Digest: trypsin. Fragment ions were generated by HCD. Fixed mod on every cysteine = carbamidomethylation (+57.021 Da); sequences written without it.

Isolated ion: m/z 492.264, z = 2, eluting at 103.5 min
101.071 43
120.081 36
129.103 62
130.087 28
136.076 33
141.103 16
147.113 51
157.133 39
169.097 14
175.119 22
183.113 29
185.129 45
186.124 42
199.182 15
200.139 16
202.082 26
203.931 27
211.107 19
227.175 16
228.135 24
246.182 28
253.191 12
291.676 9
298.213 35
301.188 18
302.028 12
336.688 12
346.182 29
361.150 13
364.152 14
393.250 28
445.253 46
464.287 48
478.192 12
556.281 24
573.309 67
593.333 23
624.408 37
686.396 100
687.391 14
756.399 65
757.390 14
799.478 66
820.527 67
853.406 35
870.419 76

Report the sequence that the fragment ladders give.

Precursor (2+) at m/z 492.264: neutral mass 982.513 Da.

y-ion ladder, read starting at the C-terminus, from H2O plus a proton (19.018):
y1 147.113: +128.095 = K
y2 246.182: +99.069 = V
y3 393.250: +147.068 = F
y4 464.287: +71.037 = A
y5 593.333: +129.046 = E
y6 756.399: +163.066 = Y
Delta mass, final y ion to intact peptide (MH+): 227.12 = a gap consistent with A + R, or L/I + N, or Q + V

So far the sequence reads [227.12]YEAFVK, with masses in place of the unread parts.

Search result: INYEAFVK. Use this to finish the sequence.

The gap of 227.12 is IN, calculated 227.127.
Its calculated mass is 982.512 Da, and the precursor gives 982.513.

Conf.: confident, 99%
Interpreted peaks: 756.399 is y6 | 129.103 is y1-18 | 147.113 is y1 | 464.287 is y4 | 120.081 is immonium F | 853.406 is y7-17 | 136.076 is immonium Y | 130.087 is y1-17 | 393.250 is y3 | 246.182 is y2 | 228.135 is b2 | 593.333 is y5 | 211.107 is b2-17 | 200.139 is a2 | 364.152 is int(YEA) | 478.192 is int(NYEA)